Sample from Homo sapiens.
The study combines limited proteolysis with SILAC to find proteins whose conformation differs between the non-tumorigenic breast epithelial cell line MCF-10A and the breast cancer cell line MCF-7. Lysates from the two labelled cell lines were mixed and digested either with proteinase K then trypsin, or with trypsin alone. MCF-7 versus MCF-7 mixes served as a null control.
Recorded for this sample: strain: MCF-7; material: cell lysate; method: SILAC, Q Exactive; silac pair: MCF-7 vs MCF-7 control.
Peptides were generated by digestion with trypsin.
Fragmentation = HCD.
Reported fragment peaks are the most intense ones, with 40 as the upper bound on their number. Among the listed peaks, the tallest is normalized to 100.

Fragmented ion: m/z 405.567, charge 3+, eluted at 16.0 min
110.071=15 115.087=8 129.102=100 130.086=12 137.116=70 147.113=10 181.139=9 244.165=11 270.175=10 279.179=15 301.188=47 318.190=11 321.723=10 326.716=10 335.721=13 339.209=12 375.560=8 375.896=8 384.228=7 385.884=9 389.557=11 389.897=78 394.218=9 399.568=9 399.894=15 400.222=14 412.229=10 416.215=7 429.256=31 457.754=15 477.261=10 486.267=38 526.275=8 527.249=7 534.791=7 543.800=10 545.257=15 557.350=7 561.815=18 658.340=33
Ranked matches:
#1 RSGKKLEDGPK (0.99)
PTMs: none; Calculated mass: 1213.6779 Da; Matched intensity: 59%; Measured neutral mass: 1213.679 Da; Residues the ladder does not order: R1-K4
Marked peaks: 129.102 is y1-H2O | 130.086 is y1-NH3 | 147.113 is y1 | 244.165 is y2 | 270.175 is b5-H2O++ | 279.179 is b5++ | 301.188 is y3 | 326.716 is b6-H2O++ | 335.721 is b6++ | 399.568 is precursor-H2O+++ | 399.894 is precursor-NH3+++ | 412.229 is b4-NH3 | 416.215 is y4 | 429.256 is b4 | 457.754 is b8++ | 477.261 is b9-H2O++ | 486.267 is b9++ | 526.275 is b10-NH3++ | 527.249 is y5-H2O | 534.791 is b10++ | 545.257 is y5 | 557.350 is b5 | 658.340 is y6